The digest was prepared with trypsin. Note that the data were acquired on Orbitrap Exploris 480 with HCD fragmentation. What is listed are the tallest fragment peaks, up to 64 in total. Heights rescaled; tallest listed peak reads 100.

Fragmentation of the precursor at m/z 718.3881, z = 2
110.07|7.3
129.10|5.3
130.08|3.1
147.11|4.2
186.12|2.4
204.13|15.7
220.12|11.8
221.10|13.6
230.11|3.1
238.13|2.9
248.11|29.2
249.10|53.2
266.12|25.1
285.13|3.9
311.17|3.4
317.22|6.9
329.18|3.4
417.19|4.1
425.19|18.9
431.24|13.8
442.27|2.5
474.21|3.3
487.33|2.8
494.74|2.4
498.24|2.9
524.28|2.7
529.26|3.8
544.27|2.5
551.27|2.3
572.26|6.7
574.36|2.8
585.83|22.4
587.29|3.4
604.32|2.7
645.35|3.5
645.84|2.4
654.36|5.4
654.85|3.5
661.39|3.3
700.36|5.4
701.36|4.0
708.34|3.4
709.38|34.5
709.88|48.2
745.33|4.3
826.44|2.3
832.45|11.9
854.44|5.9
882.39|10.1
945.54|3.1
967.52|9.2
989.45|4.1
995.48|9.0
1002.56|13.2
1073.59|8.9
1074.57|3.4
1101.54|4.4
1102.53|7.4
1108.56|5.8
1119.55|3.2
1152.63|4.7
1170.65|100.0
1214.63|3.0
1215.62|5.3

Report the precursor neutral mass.
The calculation (m/z − 1.00728) × 2 returns 1434.762 Da.

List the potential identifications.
{"QHPAGLGNSSGLIGK": "99%"}

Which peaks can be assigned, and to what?
| m/z | ion |
|---|---|
| 110.07 | Imm-H |
| 129.10 | y1-H2O |
| 147.11 | y1 |
| 186.12 | y2-H2O |
| 204.13 | y2 |
| 238.13 | a2 |
| 248.11 | b2-H2O |
| 249.10 | b2-NH3 |
| 266.12 | b2 |
| 317.22 | y3 |
| 417.19 | b4-NH3 |
| 474.21 | b5-NH3 |
| 487.33 | y5 |
| 494.74 | b11-H2O 2+ |
| 551.27 | b12-H2O 2+ |
| 574.36 | y6 |
| 585.83 | y13 2+ |
| 587.29 | b6-NH3 |
| 604.32 | b6 |
| 645.35 | y14-H2O 2+ |
| 654.36 | y14 2+ |
| 661.39 | y7 |
| 709.38 | precursor-H2O 2+ |
| 709.88 | precursor-NH3 2+ |
| 832.45 | y9 |
| 945.54 | y10 |
| 989.45 | b11-NH3 |
| 1002.56 | y11 |
| 1073.59 | y12 |
| 1101.54 | b12-H2O |
| 1102.53 | b12-NH3 |
| 1119.55 | b12 |
| 1152.63 | y13-H2O |
| 1170.65 | y13 |
| 1214.63 | b13-H2O |
| 1215.62 | b13-NH3 |

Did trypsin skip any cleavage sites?
The peptide contains none.